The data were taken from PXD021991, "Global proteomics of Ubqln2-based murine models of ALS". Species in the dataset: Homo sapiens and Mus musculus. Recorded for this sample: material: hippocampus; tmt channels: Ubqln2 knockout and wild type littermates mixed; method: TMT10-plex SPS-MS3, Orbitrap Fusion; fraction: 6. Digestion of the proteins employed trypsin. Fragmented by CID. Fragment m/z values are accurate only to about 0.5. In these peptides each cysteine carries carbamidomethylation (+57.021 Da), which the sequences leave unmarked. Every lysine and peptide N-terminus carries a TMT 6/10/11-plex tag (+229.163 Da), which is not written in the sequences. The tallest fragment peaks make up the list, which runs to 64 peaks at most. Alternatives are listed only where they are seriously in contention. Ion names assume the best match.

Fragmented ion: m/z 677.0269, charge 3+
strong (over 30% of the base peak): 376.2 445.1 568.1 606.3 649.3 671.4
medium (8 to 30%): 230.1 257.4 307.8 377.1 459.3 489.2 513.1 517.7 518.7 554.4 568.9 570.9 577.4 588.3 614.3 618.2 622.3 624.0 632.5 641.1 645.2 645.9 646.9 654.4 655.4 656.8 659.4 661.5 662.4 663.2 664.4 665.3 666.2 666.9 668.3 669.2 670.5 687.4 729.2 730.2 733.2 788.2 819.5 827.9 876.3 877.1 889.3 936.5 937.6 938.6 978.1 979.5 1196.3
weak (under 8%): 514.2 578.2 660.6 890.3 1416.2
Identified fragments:
ion	m/z
y3^2	307.8
y1	376.2
y1 iso1	377.1
b7^2	445.1
a3	459.3
y6^2	489.2
y2	513.1
y2 iso1	514.2
b8-18^2	517.7
b9-18^2	568.1
y7^2	570.9
b9^2	577.4
y3	614.3
b5-18	669.2
b5	687.4
y4	729.2
b6	788.2
y5	876.3
b7	889.3
Suggested sequence: GAESITTYTFN[+0.9840]THK
P(correct): 99%
Competing matches: none found
Modified residues: deamidation on N11; Elemental formula: C85[13C]8H143N19[15N]2O29; Matched intensity: 29%; Bonds covered: 9 of 13; Residues the ladder does not order: G1-I5